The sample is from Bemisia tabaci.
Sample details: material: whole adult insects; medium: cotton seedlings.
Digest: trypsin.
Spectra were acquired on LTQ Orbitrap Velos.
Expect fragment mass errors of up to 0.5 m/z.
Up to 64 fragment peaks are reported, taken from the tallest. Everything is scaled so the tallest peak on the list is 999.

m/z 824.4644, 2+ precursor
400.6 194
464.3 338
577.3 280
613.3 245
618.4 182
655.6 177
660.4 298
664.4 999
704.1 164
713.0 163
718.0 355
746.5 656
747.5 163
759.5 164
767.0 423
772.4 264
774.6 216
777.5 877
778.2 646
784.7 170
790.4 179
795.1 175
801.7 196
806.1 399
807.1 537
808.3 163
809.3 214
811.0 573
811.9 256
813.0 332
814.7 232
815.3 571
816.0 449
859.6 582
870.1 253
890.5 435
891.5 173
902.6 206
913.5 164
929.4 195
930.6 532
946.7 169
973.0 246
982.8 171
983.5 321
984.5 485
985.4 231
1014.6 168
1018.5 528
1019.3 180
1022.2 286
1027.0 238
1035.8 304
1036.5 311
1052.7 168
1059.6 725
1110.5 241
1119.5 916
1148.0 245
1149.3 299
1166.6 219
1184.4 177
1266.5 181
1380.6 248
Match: GPINFTQLLSLFAAR, firm, 99%
Mods: none; Monoisotopic mass: 1646.9144 Da; Mass error: -0.1 ppm; Explained intensity: 35%; Cleavages seen: 9 of 14; Protein match: EF-hand domain-containing protein (BEMITA_LOCUS13021, A0A9P0FA61); Organism: Bemisia tabaci; Cleavage: one end was not made by the enzyme
Annotated peaks:
464.3 → y4
577.3 → y5
613.3 → b6-NH3
664.4 → y6
759.5 → y7-H2O
777.5 → y7
815.3 → prec-H2O^2
890.5 → y8
891.5 → y8+i
984.5 → b9
985.4 → b9+i
1018.5 → y9
1019.3 → y9+i
1119.5 → y10
1166.6 → b11-H2O
1184.4 → b11
1266.5 → y11
1380.6 → y12